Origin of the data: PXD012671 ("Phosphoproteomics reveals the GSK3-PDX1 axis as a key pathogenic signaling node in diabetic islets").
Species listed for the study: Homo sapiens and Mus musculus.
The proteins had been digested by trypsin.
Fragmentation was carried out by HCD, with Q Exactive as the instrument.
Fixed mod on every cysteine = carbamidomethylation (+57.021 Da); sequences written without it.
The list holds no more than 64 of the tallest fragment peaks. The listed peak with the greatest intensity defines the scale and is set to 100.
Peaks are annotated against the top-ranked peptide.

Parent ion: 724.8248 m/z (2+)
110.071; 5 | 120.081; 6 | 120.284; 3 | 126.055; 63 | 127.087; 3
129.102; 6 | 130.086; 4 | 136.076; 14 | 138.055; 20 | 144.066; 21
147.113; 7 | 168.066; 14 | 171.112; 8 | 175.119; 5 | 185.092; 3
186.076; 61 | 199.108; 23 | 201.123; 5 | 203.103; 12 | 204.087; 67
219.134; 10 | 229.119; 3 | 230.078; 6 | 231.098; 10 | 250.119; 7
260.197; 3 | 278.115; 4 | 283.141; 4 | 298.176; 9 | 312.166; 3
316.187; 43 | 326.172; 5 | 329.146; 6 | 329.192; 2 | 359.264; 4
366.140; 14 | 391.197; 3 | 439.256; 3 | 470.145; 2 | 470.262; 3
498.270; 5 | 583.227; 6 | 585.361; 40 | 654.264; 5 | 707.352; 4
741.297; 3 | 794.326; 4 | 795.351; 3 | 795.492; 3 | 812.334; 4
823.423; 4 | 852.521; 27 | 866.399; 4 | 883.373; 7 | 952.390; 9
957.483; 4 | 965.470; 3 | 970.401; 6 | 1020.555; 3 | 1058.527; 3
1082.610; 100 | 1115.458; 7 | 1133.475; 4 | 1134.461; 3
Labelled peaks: [(110.071, "imm(H)"), (136.076, "imm(Y)"), (201.123, "y2-H2O"), (219.134, "y2"), (298.176, "y3-H2O"), (316.187, "y3"), (470.145, "b4"), (583.227, "b5"), (654.264, "b6"), (741.297, "b7"), (794.326, "b8-H2O"), (812.334, "b8"), (883.373, "b9"), (952.390, "b10-H2O"), (970.401, "b10"), (1115.458, "b11-H2O"), (1133.475, "b11")]
Best match: N[Deamidated]HCGIASAASYPTV
Match confidence: strong, 95%
Could also be: none found
Modifications: deamidation on N1; Chemical formula: C61H93N17O22S; Theoretical neutral mass: 1447.6402 Da; Matched intensity: 19%; Cleavages seen: 9 of 13; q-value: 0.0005; Protein match: Procathepsin L (CTSL, P07711); Residues: 320-333; Organism: Homo sapiens; Measured neutral mass: 1447.635 Da; Order taken from the database: N1-G4, T13-V14